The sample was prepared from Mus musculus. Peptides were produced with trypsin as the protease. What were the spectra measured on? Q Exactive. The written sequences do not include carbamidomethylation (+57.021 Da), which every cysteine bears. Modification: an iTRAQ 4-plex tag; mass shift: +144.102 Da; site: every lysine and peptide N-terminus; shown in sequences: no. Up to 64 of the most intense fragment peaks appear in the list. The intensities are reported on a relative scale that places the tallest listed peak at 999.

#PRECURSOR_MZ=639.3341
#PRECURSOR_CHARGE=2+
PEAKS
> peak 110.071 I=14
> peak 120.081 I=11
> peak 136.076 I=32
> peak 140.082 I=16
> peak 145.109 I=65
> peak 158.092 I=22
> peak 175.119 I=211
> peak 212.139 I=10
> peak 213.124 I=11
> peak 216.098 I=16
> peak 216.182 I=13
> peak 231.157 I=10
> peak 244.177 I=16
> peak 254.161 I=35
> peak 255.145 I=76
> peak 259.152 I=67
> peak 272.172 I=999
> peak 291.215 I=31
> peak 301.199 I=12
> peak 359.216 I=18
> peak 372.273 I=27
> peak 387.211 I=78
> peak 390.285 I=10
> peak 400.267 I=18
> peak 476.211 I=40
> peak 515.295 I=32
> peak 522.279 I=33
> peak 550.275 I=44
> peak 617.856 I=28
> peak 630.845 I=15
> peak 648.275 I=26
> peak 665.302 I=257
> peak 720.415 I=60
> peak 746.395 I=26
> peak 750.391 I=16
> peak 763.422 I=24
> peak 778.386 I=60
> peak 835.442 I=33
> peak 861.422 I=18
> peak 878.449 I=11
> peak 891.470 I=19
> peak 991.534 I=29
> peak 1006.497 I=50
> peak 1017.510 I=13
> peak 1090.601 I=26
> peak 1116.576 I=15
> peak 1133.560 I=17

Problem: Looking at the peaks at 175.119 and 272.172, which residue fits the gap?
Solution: The gap comes to 97.053. The residue that fits is proline (P), residue mass 97.053.

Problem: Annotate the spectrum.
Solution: 175.119 -> y1, 272.172 -> y2, 259.152 -> b1, 387.211 -> b2, 550.275 -> b3, 665.302 -> b4, 778.386 -> b5, 891.470 -> b6, 1006.497 -> b7, 158.092 -> y1-NH3, 254.161 -> y2-H2O, 255.145 -> y2-NH3, 648.275 -> b4-NH3, 231.157 -> a1, 359.216 -> a2, 522.279 -> a3, 750.391 -> a5, 136.076 -> Y immonium, 145.109 -> intact tag

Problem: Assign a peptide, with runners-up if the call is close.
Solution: NQYDILDPR
Posterior probability: 0.99
Lower-ranked matches: none

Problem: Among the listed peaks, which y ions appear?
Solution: y1 and y2.

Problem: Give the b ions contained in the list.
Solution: b1, b2, b3, b4, b5, b6 and b7.

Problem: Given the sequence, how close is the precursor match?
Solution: Error in ppm: +0.2 (calculated m/z 639.3340).

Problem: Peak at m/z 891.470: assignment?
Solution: At m/z 891.470 the ion is b6, which denotes the first 6 residues (NQYDIL), charge 1+.